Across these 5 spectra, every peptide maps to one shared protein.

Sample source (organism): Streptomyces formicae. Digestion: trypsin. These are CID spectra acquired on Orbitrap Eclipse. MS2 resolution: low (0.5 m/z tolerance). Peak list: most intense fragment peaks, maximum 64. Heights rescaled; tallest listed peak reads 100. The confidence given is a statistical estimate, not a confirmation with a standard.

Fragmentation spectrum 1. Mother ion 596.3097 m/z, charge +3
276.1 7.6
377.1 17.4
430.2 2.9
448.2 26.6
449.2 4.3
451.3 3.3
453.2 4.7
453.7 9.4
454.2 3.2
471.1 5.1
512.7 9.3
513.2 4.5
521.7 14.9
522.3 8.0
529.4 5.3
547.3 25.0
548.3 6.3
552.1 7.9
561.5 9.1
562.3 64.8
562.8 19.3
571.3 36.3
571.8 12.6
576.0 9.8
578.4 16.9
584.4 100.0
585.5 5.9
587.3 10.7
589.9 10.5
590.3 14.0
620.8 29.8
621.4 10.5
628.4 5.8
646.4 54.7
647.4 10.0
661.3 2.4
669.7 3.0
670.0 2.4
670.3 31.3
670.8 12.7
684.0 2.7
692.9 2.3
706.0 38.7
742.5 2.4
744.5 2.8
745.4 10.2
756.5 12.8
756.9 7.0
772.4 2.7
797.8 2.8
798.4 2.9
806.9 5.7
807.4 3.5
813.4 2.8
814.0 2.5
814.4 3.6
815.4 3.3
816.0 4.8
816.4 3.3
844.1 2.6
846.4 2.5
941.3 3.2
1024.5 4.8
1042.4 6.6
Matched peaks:
y2	276.1
y3	377.1
y4-H2O	430.2
y4	448.2
y4 iso1	449.2
b7-H2O++	512.7
b7++	521.7
y5	547.3
y5 iso1	548.3
b8-H2O++	562.3
b8++	571.3
p-H2O+++	590.3
b9++	620.8
y6-H2O	628.4
y6	646.4
y6 iso1	647.4
b10++	670.3
b11++	706.0
y7	745.4
b12++	756.5
b13++	806.9
y8	846.4
b6	941.3
b7-H2O	1024.5
b7	1042.4
Candidates:
  [+304.2071]-YGDGDETVVVATTR [confident]

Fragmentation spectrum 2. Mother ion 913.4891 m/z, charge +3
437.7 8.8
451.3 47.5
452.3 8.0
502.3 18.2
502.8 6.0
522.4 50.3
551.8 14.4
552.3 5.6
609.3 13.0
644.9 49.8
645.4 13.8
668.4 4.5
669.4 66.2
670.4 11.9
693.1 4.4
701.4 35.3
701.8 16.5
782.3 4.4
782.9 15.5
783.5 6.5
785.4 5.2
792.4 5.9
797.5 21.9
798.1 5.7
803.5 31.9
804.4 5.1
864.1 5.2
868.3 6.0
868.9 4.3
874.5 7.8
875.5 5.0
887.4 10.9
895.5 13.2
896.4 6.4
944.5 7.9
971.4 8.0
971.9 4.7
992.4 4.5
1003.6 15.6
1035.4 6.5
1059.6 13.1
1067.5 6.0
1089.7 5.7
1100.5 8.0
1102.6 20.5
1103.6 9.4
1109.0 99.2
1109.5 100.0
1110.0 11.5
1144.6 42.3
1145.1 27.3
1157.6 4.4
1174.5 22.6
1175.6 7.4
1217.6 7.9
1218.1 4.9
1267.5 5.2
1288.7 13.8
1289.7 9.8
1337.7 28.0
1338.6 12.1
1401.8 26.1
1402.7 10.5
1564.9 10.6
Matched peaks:
b6++	437.7
y1	451.3
y1 iso1	452.3
b7++	502.3
y2	522.4
b8++	551.8
b9++	609.3
b10++	644.9
y3	669.4
y3 iso1	670.4
b11++	701.4
b12++	782.9
b5-H2O	785.4
y4	797.5
b5	803.5
b5 iso1	804.4
y12++	868.3
b6	874.5
b6 iso1	875.5
y5	944.5
b15++	971.4
b7	1003.6
y6	1059.6
b8	1102.6
b8 iso1	1103.6
b17++	1109.5
b18++	1144.6
y7-NH3	1157.6
y7	1174.5
y7 iso1	1175.6
b9	1217.6
b10	1288.7
b10 iso1	1289.7
y8	1337.7
y8 iso1	1338.6
b11	1401.8
b11 iso1	1402.7
b12	1564.9
Candidates:
  [+304.2071]-LNATVAEVDALYDDFQFAK[+304.2071] [confident]

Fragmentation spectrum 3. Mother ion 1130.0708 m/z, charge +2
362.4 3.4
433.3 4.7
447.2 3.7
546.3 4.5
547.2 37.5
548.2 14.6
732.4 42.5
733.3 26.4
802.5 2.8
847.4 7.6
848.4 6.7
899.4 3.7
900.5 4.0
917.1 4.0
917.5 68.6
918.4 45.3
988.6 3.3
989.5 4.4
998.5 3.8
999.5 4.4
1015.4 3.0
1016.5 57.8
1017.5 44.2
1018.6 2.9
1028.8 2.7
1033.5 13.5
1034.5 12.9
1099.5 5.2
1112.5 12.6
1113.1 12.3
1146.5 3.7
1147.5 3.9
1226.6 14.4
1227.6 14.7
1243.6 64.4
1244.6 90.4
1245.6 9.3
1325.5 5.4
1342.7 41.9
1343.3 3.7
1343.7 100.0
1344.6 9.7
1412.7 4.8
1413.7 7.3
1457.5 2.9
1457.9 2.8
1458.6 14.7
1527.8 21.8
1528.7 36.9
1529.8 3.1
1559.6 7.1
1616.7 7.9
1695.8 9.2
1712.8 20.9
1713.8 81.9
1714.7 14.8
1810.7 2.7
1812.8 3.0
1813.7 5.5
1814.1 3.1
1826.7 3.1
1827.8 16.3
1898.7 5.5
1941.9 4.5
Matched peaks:
b1	362.4
b2	433.3
y4	447.2
y5	546.3
b3	547.2
b3 iso1	548.2
y6	732.4
y6 iso1	733.3
b6	802.5
y7	847.4
b7-H2O	899.4
b7-NH3	900.5
b7	917.5
b7 iso1	918.4
a8	988.6
b8-H2O	998.5
b8-NH3	999.5
y9-H2O	1015.4
b8	1016.5
b8 iso1	1017.5
y9	1033.5
y10	1146.5
b10 or y11-NH3	1226.6
y11	1243.6
y12-NH3	1325.5
y12	1342.7
b12	1412.7
b13	1527.8
y16-NH3 or b14-H2O	1695.8
y16	1712.8
b14	1713.8
b14 iso1	1714.7
b15	1812.8
y17	1826.7
Candidates:
  [+304.2071]-GANPGTDVPIGEDWVQGSR [confident]

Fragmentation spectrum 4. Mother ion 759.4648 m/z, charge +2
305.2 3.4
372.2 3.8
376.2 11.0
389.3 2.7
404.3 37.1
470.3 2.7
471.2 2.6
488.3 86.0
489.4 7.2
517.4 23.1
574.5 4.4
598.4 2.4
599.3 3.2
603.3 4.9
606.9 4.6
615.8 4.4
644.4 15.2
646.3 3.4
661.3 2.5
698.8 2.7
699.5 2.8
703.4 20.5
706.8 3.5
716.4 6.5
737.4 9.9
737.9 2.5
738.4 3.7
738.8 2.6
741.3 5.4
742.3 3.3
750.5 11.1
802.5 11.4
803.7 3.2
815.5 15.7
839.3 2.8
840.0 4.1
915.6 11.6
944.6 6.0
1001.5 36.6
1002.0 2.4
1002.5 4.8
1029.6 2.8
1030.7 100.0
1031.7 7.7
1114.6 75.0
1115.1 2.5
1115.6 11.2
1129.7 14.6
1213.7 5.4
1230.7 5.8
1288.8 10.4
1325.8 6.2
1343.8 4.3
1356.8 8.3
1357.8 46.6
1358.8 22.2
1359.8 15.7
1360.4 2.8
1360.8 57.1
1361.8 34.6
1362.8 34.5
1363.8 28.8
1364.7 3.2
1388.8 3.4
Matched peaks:
y3-NH3	372.2
a1	376.2
y3	389.3
b1	404.3
y4-H2O	470.3
y4	488.3
b2	517.4
b3	574.5
y5	603.3
y6-NH3	699.5
b4	703.4
y6	716.4
p-H2O++	750.5
b5	802.5
b5 iso1	803.7
y7	815.5
b6	915.6
y8	944.6
y9	1001.5
b7	1030.7
b7 iso1	1031.7
y10	1114.6
b8	1129.7
b9	1230.7
b10-H2O	1325.8
b10	1343.8
Candidates:
  [+304.2071]-VLGEVLDVTLR [confident]

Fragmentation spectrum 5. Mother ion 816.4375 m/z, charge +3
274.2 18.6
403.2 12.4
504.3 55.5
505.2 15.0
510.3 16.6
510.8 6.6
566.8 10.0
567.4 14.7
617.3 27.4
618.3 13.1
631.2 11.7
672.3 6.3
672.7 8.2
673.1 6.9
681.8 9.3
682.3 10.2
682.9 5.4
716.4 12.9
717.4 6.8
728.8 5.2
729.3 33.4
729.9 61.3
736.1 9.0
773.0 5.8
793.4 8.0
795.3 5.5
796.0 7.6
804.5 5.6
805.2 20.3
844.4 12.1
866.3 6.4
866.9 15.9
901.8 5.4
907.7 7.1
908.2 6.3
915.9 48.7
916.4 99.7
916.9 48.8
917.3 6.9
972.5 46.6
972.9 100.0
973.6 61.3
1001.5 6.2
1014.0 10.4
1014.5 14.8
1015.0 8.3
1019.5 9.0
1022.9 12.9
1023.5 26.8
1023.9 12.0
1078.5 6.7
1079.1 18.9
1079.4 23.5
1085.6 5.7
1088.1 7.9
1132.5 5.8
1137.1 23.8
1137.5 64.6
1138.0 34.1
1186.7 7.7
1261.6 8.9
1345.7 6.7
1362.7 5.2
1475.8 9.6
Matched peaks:
y2	274.2
y3	403.2
y4	504.3
y4 iso1	505.2
b7++	510.3
b8++	566.8
y5	617.3
y5 iso1	618.3
b9++	631.2
b10-H2O++	672.7
b10++	682.3
y6	716.4
y6 iso1	717.4
b11-H2O++	729.3
b12-H2O++	793.4
y7	844.4
b13++	866.9
y15++	908.2
b14++	916.4
y8	972.5
b15++	972.9
b7-H2O	1001.5
b16-H2O++	1014.0
y18++	1014.5
b7	1019.5
b16++	1023.5
b17-H2O++	1078.5
y9	1085.6
b17++	1088.1
b8	1132.5
b18++	1137.5
y10	1186.7
b9	1261.6
b10	1362.7
b11	1475.8
Candidates:
  [+304.2071]-DAAAEQEIETLQQVITEVR [confident]

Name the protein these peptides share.
Valine--tRNA ligase (valS, A0A291Q8K4).

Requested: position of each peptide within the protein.
YGDGDETVVVATTR (216-229), GANPGTDVPIGEDWVQGSR (561-579), LNATVAEVDALYDDFQFAK (620-638), VLGEVLDVTLR (676-686), DAAAEQEIETLQQVITEVR (722-740).

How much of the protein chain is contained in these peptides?
9% of the sequence (82 out of 874 residues).